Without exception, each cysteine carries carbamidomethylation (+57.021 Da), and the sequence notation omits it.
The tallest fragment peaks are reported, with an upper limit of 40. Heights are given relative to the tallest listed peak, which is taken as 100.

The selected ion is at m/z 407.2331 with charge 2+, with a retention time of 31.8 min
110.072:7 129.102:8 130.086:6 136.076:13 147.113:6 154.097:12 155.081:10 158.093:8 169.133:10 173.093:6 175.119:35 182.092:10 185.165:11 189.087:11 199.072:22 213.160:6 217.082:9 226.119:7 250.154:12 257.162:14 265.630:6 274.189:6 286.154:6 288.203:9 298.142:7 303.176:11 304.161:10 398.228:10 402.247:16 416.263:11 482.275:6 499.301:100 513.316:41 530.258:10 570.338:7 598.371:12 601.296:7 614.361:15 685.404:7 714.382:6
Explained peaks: 158.093 is y1-NH3, 175.119 is y1, 182.092 is b2-H2O, 257.162 is y4++, 288.203 is y2, 398.228 is p-H2O++, 416.263 is y3, 513.316 is y4, 614.361 is y5, 685.404 is y6
What it could be:
#1 QATPQLR, 0.99
Calculated mass: 812.4505 Da
Explained intensity: 31%
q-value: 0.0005
Protein match: Uncharacterized protein (Rv3243c, O05888)
Residues the ladder does not order: none

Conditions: The sample derives from Mycobacterium tuberculosis H37Rv. Digestion protease: trypsin. Note that the instrument was Orbitrap Eclipse.